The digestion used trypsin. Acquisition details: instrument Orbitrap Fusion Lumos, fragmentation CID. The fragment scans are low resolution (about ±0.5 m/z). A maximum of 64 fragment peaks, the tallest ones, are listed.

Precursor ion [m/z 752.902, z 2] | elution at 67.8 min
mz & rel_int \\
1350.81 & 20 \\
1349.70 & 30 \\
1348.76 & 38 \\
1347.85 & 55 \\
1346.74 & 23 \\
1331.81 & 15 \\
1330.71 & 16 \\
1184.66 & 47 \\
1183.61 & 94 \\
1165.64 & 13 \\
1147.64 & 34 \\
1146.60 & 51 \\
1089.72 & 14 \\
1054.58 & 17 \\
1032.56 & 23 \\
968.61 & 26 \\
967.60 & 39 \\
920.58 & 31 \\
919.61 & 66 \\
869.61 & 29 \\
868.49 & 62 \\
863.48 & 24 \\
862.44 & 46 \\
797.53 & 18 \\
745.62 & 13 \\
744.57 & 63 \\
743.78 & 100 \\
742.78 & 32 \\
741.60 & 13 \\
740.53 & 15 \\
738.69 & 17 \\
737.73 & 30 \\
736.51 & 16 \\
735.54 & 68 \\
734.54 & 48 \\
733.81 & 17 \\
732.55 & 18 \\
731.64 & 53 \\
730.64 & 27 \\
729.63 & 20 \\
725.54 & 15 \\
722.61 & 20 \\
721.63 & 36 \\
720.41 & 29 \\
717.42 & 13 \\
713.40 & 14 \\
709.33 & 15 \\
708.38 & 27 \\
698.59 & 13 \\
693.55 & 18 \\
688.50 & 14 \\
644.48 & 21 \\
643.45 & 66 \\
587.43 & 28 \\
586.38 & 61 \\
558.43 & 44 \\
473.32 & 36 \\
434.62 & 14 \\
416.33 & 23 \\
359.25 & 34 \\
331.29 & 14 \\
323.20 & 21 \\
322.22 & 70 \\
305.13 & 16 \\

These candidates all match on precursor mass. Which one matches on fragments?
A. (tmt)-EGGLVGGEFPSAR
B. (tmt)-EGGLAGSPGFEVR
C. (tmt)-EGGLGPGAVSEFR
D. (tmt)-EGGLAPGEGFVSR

Candidate C: (tmt)-EGGLGPGAVSEFR.

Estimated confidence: 99%
Fragment annotation: 305.13 is y2-NH3, 322.22 is y2, 331.29 is a1, 359.25 is b1, 416.33 is b2, 473.32 is b3, 558.43 is a4, 586.38 is b4, 587.43 is b4 13C, 643.45 is b5, 644.48 is b5 13C, 708.38 is y6, 709.33 is y6 13C, 740.53 is b6, 743.78 is precursor-H2O++, 797.53 is b7, 862.44 is y8, 863.48 is y8 13C, 868.49 is b8, 869.61 is b8 13C, 919.61 is y9, 920.58 is y9 13C, 967.60 is b9, 968.61 is b9 13C, 1032.56 is y10, 1054.58 is b10, 1089.72 is y11, 1146.60 is y12, 1147.64 is y12 13C, 1165.64 is b11-H2O, 1183.61 is b11, 1184.66 is b11 13C, 1330.71 is b12, 1331.81 is b12 13C